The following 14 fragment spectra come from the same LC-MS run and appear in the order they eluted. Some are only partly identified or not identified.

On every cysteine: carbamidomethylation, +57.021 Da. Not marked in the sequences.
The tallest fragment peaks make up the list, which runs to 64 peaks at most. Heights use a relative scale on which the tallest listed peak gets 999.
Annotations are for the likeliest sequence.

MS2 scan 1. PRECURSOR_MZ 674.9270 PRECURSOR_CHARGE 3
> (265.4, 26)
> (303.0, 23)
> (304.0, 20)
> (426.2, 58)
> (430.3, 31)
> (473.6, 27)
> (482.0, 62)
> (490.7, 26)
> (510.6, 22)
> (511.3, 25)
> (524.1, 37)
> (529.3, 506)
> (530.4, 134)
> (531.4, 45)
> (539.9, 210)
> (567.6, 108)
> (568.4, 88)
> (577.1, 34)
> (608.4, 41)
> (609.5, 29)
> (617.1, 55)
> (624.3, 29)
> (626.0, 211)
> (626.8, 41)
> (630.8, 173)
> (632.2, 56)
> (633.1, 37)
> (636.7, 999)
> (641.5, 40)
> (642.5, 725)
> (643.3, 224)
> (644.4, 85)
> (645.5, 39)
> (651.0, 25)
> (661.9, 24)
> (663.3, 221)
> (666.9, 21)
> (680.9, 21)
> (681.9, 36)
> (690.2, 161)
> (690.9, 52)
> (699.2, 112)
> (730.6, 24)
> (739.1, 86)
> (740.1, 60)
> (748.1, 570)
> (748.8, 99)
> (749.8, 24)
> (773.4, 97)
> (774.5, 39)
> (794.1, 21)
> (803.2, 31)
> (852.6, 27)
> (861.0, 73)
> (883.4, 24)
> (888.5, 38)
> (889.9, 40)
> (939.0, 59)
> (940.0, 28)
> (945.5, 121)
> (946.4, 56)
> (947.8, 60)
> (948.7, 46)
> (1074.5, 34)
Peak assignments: y4 (529.3), y5 (644.4), y6 (773.4), y7 (888.5), y8 (945.5), y9 (1074.5), y15^2 (883.4), b4 (430.3), b9^2 (539.9), b11^2 (626.0), b12^2 (690.2), b13^2 (748.1), b15^2 (861.0), y4-H2O (511.3), b8-H3PO4^2 (426.2), b9-H3PO4^2 (490.7), b12-H3PO4^2 (641.5), b13-H3PO4^2 (699.2), b13-H2O^2 (739.1), p-H3PO4^3 (642.5), y4 13C (530.4), y6 13C (774.5), y8 13C (946.4)
Suggested sequence: KEGDHS(ph)SQEGDEDPEQR, low, 60%; alternatively KEGDHSS(ph)QEGDEDPEQR, very low, 35%
The site of the modification is ambiguous.

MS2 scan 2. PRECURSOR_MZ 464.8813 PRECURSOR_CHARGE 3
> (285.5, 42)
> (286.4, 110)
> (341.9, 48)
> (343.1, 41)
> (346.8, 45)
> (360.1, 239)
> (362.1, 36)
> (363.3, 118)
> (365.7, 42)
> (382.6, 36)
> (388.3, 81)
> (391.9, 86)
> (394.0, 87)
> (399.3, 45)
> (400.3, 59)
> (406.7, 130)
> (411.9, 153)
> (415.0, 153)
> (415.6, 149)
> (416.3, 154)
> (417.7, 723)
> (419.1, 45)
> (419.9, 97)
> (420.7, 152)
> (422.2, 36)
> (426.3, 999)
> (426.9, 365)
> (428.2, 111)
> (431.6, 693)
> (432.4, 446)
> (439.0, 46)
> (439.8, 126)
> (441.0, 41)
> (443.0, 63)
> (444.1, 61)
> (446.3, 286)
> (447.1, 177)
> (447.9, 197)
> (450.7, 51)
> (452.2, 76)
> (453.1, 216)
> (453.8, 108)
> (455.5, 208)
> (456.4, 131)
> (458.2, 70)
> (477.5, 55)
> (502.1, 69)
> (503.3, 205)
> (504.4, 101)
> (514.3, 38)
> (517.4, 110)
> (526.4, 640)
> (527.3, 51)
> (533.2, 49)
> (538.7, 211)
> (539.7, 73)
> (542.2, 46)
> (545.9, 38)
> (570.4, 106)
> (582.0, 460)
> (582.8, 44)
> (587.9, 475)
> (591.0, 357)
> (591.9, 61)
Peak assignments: y4 (360.1), y6 (570.4), y8^2 (419.9), y10^2 (526.4), y11^2 (591.0), b7-H3PO4^2 (363.3), b9^2 or y10-H2O^2 (517.4)
Suggested sequence: DPEGRTS(ph)PLGGAR, moderate, 75%; alternatively DPEGRT(ph)SPLGGAR, very low, 15%
The site of the modification is ambiguous.

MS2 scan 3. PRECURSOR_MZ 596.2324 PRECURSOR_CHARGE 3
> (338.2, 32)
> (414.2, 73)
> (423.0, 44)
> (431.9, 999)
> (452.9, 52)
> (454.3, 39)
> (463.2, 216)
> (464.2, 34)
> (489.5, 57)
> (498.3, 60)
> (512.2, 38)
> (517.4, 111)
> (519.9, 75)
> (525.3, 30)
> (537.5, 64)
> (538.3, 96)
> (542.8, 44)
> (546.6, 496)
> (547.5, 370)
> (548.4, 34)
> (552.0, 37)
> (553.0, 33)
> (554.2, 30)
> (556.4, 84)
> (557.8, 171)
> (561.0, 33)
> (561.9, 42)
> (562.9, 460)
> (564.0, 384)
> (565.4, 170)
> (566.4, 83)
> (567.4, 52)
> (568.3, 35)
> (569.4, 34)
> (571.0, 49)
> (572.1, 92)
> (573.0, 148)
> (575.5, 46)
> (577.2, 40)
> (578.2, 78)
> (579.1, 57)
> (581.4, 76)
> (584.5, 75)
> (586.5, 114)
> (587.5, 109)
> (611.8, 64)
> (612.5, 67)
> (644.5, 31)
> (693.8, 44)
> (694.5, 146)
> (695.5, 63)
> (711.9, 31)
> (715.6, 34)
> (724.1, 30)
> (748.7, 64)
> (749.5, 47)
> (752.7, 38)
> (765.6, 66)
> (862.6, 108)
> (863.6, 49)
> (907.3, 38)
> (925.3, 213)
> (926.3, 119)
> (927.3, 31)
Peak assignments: y4 (565.4), y5 (694.5), y6 (765.6), y7 (862.6), y7^2 (431.9), b9 (925.3), b9^2 (463.2), b12^2 (611.8), b11-H3PO4^2 (498.3), b11-H2O^2 (538.3), b12-H3PO4^2 (562.9), b13-H3PO4^2 (644.5), y4 13C (566.4), y5 13C (695.5), y7 13C (863.6), b9 13C (926.3)
Suggested sequence: GSHCSGS(ph)GDPAEYNLR, low, 50%; alternatively GSHCS(ph)GSGDPAEYNLR, very low, 25%; alternatively GS(ph)HCSGSGDPAEYNLR, very low, 25%
The site of the modification is ambiguous.

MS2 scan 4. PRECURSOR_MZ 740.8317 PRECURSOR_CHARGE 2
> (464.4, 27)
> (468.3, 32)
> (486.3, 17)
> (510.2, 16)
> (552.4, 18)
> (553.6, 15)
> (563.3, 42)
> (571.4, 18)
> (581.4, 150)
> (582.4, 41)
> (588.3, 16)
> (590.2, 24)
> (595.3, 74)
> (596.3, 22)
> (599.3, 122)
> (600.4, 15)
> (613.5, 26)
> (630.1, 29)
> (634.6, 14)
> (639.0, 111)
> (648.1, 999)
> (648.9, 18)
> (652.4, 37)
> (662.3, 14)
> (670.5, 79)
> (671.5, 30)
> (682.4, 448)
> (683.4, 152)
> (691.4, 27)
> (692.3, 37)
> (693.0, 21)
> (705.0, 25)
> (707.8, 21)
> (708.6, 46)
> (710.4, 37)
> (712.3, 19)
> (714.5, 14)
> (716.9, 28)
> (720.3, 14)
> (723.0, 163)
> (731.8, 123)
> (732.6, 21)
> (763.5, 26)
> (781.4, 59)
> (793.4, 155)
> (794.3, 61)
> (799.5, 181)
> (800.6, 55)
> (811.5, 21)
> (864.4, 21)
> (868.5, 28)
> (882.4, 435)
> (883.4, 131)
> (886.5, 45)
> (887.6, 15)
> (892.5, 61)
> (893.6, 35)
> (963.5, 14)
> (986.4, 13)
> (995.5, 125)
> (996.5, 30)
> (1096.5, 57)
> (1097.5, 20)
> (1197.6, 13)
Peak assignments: y5 (595.3), y6 (682.4), y7 (811.5), y8 (882.4), y9 (995.5), y10 (1096.5), y12^2 (648.1), b6 (599.3), b7 (670.5), b8 (799.5), b9 (886.5), y7-H2O (793.4), y8-H2O (864.4), y12-H2O^2 (639.0), b5-H2O (468.3), b6-H2O (581.4), b7-H2O (652.4), b8-H2O (781.4), b9-H2O (868.5), p-H2O^2 (731.8), b6-H2O 13C (582.4), y5 13C (596.3), b6 13C (600.4), b7 13C (671.5), b8 13C (800.6), y8 13C (883.4), b9 13C (887.6), y9 13C (996.5), y10 13C (1097.5)
Suggested sequence: DAPTTLAESPSS(ph)PK, moderate, 75%; alternatively DAPTTLAESPS(ph)SPK, very low, 20%
The site of the modification is ambiguous.

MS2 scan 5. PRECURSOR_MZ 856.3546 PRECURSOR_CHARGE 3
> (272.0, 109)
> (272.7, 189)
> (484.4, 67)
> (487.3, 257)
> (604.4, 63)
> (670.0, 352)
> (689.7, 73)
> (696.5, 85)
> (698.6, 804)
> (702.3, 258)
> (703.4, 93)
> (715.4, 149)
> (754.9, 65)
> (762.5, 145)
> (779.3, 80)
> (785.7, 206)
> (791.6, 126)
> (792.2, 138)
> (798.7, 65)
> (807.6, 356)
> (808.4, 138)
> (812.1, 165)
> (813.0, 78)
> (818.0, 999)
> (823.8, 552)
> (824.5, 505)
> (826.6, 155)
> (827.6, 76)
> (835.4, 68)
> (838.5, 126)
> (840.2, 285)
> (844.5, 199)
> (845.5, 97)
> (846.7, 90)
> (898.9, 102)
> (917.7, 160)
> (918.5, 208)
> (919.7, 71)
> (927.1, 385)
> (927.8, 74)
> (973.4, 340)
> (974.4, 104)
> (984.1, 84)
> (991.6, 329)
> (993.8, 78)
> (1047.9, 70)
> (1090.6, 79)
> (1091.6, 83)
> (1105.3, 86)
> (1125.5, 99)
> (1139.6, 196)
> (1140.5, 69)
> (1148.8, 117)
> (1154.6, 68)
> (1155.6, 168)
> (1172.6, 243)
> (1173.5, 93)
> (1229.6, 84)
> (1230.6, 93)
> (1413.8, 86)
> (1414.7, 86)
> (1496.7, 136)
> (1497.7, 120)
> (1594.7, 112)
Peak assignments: y4 (484.4), y6 (779.3), y8 (973.4), y8^2 (487.3), y11^2 (670.0), y12^2 (698.6), y13^2 (762.5), y14^2 (826.6), y17^2 (927.1), y18^2 (991.6), y19^2 (1047.9), y20^2 (1105.3), b7 (715.4), b12 (1172.6), b13 (1229.6), b15 (1413.8), b16 (1594.7), b16-H3PO4 (1496.7), b20-H3PO4^2 (993.8), b3 or y2 (272.0), b22-H2O^2 or y21-H2O^2 (1139.6), y21^2 or b22^2 (1148.8), p-H3PO4^3 (823.8), y8 13C (974.4), b12 13C (1173.5), b15 13C (1414.7), b16-H3PO4 13C (1497.7)
Suggested sequence: VDGSNLEGGSQQGPST(ph)PPNT(ph)PDPR, low, 50%; alternatively VDGSNLEGGSQQGPS(ph)TPPNT(ph)PDPR, low, 45%
The site of the modification is ambiguous.

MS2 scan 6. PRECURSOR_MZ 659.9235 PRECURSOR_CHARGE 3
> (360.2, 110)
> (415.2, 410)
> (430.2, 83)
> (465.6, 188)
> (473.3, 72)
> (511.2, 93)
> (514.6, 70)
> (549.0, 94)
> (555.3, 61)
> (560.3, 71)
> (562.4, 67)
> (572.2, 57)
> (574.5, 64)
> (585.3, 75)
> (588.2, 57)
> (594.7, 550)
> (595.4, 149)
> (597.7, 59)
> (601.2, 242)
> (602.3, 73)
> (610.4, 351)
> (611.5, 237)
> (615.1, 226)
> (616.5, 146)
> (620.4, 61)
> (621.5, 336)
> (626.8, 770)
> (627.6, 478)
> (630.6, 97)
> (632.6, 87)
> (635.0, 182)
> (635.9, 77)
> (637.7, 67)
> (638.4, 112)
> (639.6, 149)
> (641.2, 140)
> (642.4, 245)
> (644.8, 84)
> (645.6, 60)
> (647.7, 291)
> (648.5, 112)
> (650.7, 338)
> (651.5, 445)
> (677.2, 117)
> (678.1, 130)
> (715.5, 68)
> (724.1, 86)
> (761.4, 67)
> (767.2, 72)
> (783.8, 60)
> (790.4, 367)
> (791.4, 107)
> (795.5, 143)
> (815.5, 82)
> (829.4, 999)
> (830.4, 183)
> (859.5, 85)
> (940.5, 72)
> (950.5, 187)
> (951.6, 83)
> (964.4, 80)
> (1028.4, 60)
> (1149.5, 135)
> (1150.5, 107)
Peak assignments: y5 (585.3), y7 (829.4), y7^2 (415.2), y9 (1028.4), y10^2 (594.7), y11^2 (651.5), y12^2 (715.5), y13^2 (795.5), b4 (549.0), b5 (677.2), b6 (790.4), b7 (950.5), b8^2 (511.2), b9 (1149.5), y8-NH3 (940.5), b10-H2O^2 (615.1), b6 13C (791.4), y7 13C (830.4), b7 13C (951.6), b9 13C (1150.5)
Suggested sequence: DCLCQLCAQPM(ox)SSS(ph)PK, low, 60%; alternatively DCLCQLCAQPM(ox)SS(ph)SPK, very low, 20%; alternatively DCLCQLCAQPM(ox)S(ph)SSPK, very low, 15%
The site of the modification is ambiguous.

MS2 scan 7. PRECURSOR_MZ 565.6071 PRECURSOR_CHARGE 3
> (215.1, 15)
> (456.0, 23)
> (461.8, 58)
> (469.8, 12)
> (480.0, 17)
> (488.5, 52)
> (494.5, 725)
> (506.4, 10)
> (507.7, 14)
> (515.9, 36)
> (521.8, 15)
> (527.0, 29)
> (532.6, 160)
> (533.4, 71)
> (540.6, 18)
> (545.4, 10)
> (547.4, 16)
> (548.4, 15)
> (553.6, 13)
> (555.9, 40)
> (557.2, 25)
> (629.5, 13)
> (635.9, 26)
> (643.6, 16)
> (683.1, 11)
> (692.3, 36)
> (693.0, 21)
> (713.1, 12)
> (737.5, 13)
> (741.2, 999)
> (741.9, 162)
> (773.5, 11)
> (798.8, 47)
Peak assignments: y11^2 (635.9), y13^2 (741.2), y13^3 (494.5), y14^3 (532.6)
Suggested sequence: VDPIMSDVTPTS(ph)PKK, high, 85%; alternatively VDPIMSDVTPT(ph)SPKK, very low, 5%
The site of the modification is ambiguous.
Intensity explained: 70%; Bond coverage: 3 of 14

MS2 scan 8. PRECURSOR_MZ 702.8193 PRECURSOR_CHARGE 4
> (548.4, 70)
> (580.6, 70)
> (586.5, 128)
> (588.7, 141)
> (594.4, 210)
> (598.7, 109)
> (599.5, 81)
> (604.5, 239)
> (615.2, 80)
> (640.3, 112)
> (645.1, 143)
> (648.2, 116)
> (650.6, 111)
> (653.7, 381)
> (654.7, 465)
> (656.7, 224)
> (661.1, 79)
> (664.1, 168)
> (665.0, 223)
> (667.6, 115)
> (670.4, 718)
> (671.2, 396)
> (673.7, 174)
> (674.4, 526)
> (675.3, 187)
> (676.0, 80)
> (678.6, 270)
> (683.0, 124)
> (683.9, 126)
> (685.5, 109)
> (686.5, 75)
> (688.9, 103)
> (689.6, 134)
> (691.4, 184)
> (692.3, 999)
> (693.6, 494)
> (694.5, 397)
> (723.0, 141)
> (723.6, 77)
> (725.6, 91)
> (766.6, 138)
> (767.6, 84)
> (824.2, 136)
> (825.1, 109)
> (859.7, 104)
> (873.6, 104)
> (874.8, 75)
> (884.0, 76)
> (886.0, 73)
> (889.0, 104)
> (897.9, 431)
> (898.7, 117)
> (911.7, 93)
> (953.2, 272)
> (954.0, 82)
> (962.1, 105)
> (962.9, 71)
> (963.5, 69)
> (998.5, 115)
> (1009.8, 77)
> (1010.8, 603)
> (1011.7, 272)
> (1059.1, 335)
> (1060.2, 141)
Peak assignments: y10^2 (580.6), y13^2 (723.0), y14^2 (766.6), y15^2 (824.2), y17^2 (962.1), y18^2 (1010.8), y19^2 (1059.1), b6 (692.3), b12^2 (683.0), p-H3PO4^4 (678.6)
Suggested sequence: AHS(ph)STQPPEFDSGVETFSVHTDKPK, low, 50%; alternatively AHSS(ph)TQPPEFDSGVETFSVHTDKPK, low, 45%
The site of the modification is ambiguous.

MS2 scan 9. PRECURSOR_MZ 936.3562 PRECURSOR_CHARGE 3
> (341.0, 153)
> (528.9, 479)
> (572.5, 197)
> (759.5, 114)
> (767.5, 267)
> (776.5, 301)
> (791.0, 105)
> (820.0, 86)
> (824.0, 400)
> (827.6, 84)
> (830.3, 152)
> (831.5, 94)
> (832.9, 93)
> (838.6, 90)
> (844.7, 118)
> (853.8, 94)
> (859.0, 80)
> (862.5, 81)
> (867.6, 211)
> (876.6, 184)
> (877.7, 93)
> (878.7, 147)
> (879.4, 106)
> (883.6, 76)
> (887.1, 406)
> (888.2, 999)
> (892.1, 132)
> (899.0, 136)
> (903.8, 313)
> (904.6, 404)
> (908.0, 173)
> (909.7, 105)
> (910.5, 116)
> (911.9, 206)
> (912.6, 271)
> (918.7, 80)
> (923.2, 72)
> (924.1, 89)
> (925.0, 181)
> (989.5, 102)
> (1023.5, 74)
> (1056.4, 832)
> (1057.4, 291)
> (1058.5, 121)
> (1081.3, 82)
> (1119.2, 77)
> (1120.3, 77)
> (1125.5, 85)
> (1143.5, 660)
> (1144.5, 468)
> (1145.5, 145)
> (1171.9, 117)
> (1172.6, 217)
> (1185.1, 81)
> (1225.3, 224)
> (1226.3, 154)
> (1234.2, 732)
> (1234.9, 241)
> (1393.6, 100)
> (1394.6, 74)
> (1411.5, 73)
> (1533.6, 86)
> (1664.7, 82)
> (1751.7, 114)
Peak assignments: y5 (759.5), y6 (830.3), y8 (1056.4), y8^2 (528.9), y9 (1143.5), y9^2 (572.5), y14^2 (844.7), y15^2 (909.7), y21^2 (1234.2), b4 (341.0), b15^2 (776.5), b16 (1664.7), b16^2 (832.9), b17 (1751.7), b17^2 (876.6), b18^2 (925.0), b15-H2O (1533.6), b15-H2O^2 (767.5), b16-H2O^2 (824.0), b17-H3PO4^2 (827.6), b19^2 or b10 (989.5), p-H3PO4^3 (903.8), y8 13C (1057.4), y9 13C (1144.5)
Suggested sequence: GGPEPPAS(ph)SEMDDNSLSPEACYECK, low, 60%; alternatively GGPEPPASS(ph)EMDDNSLSPEACYECK, very low, 30%
The site of the modification is ambiguous.

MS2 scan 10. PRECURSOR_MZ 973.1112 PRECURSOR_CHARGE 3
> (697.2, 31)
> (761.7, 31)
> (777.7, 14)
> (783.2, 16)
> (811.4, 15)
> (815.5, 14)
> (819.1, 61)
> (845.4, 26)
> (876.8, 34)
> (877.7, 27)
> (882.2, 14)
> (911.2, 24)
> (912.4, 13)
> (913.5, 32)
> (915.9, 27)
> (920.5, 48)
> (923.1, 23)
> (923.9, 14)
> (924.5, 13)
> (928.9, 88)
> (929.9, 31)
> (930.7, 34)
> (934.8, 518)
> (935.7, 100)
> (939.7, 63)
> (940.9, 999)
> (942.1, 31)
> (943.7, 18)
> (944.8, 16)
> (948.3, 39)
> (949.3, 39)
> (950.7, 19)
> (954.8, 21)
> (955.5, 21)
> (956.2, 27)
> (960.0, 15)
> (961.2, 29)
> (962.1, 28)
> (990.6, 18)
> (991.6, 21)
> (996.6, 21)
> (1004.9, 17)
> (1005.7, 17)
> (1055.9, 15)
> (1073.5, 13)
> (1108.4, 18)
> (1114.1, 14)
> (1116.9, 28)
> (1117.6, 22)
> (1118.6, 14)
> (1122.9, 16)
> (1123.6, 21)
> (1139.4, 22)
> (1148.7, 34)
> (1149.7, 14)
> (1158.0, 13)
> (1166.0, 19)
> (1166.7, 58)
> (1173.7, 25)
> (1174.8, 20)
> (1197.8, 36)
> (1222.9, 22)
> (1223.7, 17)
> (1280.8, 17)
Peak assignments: y15^2 (819.1), y22-H3PO4^2 (1173.7), b23-H3PO4^2 (1148.7), p-H3PO4^3 (940.9)
Suggested sequence: TGEADLSHTSS(ph)DDESRAGTPSLVTYLK, moderate, 65%; alternatively TGEADLSHTS(ph)SDDESRAGTPSLVTYLK, very low, 25%
The site of the modification is ambiguous.

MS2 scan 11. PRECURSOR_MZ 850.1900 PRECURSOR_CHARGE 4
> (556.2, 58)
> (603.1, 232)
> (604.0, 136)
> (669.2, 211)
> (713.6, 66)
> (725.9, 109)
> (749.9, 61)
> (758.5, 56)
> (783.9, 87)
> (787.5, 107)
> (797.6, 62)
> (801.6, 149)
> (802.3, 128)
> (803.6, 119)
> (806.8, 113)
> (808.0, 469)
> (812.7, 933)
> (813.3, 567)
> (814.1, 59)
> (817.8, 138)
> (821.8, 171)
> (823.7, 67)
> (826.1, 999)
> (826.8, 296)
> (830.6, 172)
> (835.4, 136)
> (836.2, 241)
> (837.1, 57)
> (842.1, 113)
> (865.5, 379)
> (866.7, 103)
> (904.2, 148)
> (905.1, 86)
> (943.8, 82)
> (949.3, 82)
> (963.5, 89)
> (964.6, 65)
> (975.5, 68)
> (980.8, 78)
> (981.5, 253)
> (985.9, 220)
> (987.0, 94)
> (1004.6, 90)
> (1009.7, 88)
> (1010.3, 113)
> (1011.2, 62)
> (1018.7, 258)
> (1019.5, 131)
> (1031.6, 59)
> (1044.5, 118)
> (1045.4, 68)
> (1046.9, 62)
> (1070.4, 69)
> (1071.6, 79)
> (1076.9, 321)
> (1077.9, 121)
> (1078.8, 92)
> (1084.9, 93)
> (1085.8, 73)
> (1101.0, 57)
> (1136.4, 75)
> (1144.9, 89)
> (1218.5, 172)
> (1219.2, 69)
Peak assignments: y12^2 (669.2), y15^2 (835.4), y16^2 (904.2), y22^2 (1218.5), y22^3 (812.7), y29^3 (1076.9), b9 (963.5), b21^2 (1144.9), p-H3PO4^4 (826.1), b9 13C (964.6)
Suggested sequence: VASLS(ph)PARTPPASLYHGYLPENGVLRPEPTK, moderate, 65%; alternatively VAS(ph)LSPARTPPASLYHGYLPENGVLRPEPTK, very low, 15%; alternatively VASLSPART(ph)PPASLYHGYLPENGVLRPEPTK, very low, 5%
The site of the modification is ambiguous.

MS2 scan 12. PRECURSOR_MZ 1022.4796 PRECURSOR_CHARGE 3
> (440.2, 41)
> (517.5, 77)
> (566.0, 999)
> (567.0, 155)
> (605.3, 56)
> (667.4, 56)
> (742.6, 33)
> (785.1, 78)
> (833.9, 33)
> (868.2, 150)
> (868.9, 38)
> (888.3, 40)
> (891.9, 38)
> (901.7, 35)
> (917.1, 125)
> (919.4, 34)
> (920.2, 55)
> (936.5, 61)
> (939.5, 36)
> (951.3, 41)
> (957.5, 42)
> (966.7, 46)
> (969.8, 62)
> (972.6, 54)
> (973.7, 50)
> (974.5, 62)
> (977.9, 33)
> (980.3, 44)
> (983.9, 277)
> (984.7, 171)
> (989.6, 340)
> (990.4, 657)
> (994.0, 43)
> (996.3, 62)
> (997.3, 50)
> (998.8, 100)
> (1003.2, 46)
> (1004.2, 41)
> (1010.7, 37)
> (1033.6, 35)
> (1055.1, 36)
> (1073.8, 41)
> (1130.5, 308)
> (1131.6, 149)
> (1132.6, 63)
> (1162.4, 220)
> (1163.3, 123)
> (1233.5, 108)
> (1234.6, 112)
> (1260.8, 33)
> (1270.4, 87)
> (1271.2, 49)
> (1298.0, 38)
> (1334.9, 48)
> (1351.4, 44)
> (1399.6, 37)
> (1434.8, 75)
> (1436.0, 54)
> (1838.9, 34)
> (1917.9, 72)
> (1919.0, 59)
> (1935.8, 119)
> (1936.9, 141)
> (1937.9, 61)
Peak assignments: y3 (440.2), y5 (667.4), y8 (936.5), y9 (1033.6), y10 (1130.5), y10^2 (566.0), y14^2 (785.1), y16^2 (917.1), y22^2 (1298.0), b10 (1233.5), b16 (1935.8), b12-H3PO4 (1399.6), b16-H2O (1917.9), y16-H3PO4^2 or y15^2 (868.2), p-H3PO4^3 (989.6), y10 13C (1131.6), b16-H2O 13C (1919.0), b16 13C (1936.9)
Suggested sequence: EIEVDEKDFQPS(ph)PDLIPPGPDVQHQR, high, 90%
Intensity explained: 45%; Bond coverage: 8 of 25

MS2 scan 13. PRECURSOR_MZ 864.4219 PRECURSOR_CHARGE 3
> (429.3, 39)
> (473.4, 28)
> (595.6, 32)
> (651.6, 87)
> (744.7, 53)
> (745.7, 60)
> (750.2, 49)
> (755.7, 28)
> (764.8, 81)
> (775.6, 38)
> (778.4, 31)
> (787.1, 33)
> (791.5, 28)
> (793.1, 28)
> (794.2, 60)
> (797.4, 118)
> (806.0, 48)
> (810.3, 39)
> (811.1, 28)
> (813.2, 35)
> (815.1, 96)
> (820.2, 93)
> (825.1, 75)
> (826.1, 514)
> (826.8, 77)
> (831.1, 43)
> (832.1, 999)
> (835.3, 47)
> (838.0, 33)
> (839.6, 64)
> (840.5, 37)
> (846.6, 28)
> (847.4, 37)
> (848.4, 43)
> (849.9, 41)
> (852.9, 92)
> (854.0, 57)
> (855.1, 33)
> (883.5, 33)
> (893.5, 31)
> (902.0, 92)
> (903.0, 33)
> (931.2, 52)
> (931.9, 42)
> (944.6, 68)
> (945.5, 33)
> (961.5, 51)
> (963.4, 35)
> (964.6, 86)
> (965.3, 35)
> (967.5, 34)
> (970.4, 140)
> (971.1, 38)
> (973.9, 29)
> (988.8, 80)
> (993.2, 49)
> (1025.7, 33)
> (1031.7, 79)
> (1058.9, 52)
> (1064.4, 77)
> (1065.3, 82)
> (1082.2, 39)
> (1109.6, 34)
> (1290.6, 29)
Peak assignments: y9 (944.6), y12^2 (651.6), y15^2 (815.1), y18^2 (970.4), y22^3 (797.4), y23^3 (826.1), b7 (750.2), b9 (963.4), b10 (1064.4), b12 (1290.6), y23-H2O^3 (820.2), b15-H3PO4^2 (775.6), p-H3PO4^3 (832.1), y9 13C (945.5)
Suggested sequence: DSGPES(ph)PGRTPEPFLSLSLDKGPK, low, 55%; alternatively DS(ph)GPESPGRTPEPFLSLSLDKGPK, very low, 25%; alternatively DSGPESPGRT(ph)PEPFLSLSLDKGPK, very low, 5%
The site of the modification is ambiguous.

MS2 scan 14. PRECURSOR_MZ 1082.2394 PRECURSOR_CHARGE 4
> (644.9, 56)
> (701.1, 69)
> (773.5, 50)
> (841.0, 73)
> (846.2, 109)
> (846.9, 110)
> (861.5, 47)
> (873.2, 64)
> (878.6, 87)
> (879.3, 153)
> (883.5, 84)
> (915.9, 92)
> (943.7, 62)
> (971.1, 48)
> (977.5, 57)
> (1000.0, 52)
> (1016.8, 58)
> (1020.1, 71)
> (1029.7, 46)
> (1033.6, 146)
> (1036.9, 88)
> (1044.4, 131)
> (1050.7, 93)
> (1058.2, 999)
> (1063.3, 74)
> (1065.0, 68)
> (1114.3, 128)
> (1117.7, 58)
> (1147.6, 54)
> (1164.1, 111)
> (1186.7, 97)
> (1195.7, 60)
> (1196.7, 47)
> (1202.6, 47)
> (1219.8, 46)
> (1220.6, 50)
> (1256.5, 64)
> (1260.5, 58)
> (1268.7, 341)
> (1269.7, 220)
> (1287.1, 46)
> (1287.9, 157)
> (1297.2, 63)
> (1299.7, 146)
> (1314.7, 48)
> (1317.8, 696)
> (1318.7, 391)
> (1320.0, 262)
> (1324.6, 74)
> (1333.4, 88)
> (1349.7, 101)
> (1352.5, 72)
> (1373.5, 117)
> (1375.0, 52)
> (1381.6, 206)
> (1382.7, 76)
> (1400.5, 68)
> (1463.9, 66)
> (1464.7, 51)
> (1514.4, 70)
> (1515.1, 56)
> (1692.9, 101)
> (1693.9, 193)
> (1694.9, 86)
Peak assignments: y8 (1033.6), y16^2 (1020.1), y18^2 (1114.3), y19^2 (1195.7), y21^2 (1317.8), y23^2 (1463.9), y24^2 (1514.4), y33^3 (1381.6), b7 (861.5), b10 (1186.7), b11 (1299.7), b12^2 (701.1), b14 (1692.9), b14^2 (846.9), b17^2 (1050.7), y10-H3PO4 (1220.6), y16-H3PO4^2 (971.1), y18-H3PO4^2 (1065.0), y22-H3PO4^2 (1333.4), b20-H2O^2 (1164.1), b33-H3PO4^3 (1320.0), y21-H3PO4^2 or y20^2 (1268.7), p-H3PO4^4 (1058.2)
Suggested sequence: AIYDIERPDLITYEPFYTSGYEDKQERQS(ph)LGES(ph)PR, low, 50%; alternatively AIYDIERPDLITYEPFYTS(ph)GYEDKQERQSLGES(ph)PR, very low, 20%; alternatively AIYDIERPDLITYEPFYTSGY(ph)EDKQERQSLGES(ph)PR, very low, 5%; alternatively AIYDIERPDLITYEPFYT(ph)SGYEDKQERQSLGES(ph)PR, very low, 5%
The site of the modification is ambiguous.

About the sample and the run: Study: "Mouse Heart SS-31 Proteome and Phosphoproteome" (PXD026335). The biological source of the sample is Mus musculus. Sample conditions: material: heart; extract: phosphopeptide enrichment (Fe-IMAC); method: LTQ Orbitrap Velos, CID ion trap MS/MS. For digestion, trypsin was used. The peptide ions were fragmented by CID. Low-resolution MS/MS; allow 0.5 m/z on fragment masses.